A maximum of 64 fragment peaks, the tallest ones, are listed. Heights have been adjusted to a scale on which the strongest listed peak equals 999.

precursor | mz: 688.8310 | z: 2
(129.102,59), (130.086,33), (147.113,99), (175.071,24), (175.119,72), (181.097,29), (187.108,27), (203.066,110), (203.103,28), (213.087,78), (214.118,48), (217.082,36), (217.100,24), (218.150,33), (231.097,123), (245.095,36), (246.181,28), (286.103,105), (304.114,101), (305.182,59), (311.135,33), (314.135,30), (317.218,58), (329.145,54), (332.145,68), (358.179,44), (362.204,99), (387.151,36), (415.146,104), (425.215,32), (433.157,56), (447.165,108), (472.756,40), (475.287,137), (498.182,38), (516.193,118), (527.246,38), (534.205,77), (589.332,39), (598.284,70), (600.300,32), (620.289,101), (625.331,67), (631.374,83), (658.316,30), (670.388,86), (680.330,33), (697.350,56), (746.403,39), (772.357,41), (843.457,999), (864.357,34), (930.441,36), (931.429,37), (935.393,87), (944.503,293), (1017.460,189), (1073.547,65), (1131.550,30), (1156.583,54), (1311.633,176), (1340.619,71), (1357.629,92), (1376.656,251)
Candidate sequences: {"SDTETPDSGAVAVK": "confident"}
PTMs: none; Molecular formula: C56H93N15O25; Error: +0.5 ppm; Intensity explained: 59%
Peak identities:
(129.102,59) <y1-H2O+>, (130.086,33) <y1-NH3+>, (147.113,99) <y1+>, (175.071,24) <a2+>, (175.119,72) <?>, (181.097,29) <?>, (187.108,27) <?>, (203.066,110) <b2+>, (203.103,28) <internal TE-CO>, (213.087,78) <internal PD>, (214.118,48) <?>, (217.082,36) <internal DT>, (217.100,24) <?>, (218.150,33) <?>, (231.097,123) <internal TE>, (245.095,36) <?>, (246.181,28) <y2+>, (286.103,105) <b3-H2O+>, (304.114,101) <b3+>, (305.182,59) <?>, (311.135,33) <?>, (314.135,30) <internal TPD>, (317.218,58) <y3+>, (329.145,54) <?>, (332.145,68) <internal TET>, (358.179,44) <?>, (362.204,99) <?>, (387.151,36) <?>, (415.146,104) <b4-H2O+>, (425.215,32) <?>, (433.157,56) <b4+>, (447.165,108) <?>, (472.756,40) <y10++>, (475.287,137) <?>, (498.182,38) <?>, (516.193,118) <b5-H2O+>, (527.246,38) <internal PDSGAV>, (534.205,77) <b5+>, (589.332,39) <?>, (598.284,70) <?>, (600.300,32) <?>, (620.289,101) <?>, (625.331,67) <?>, (631.374,83) <y7+>, (658.316,30) <?>, (670.388,86) <?>, (680.330,33) <?>, (697.350,56) <?>, (746.403,39) <y8+>, (772.357,41) <?>, (843.457,999) <y9+>, (864.357,34) <?>, (930.441,36) <?>, (931.429,37) <?>, (935.393,87) <?>, (944.503,293) <y10+>, (1017.460,189) <?>, (1073.547,65) <y11+>, (1131.550,30) <?>, (1156.583,54) <y12-H2O+>, (1311.633,176) <?>, (1340.619,71) <?>, (1357.629,92) <?>, (1376.656,251) <parent+>

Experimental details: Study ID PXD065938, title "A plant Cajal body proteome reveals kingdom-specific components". Biological source: Nicotiana benthamiana. The sample: material: leaf nuclear fractions and isolated Cajal bodies; extract: fluorescence-activated sorted nuclei and particles, crosslink reversed; method: label-free, Orbitrap Exploris 480, top20 HCD; pooled peak list. Enzymatic digestion was performed using trypsin. Where isotope peaks gave a fragment's charge, it was converted to its singly charged m/z.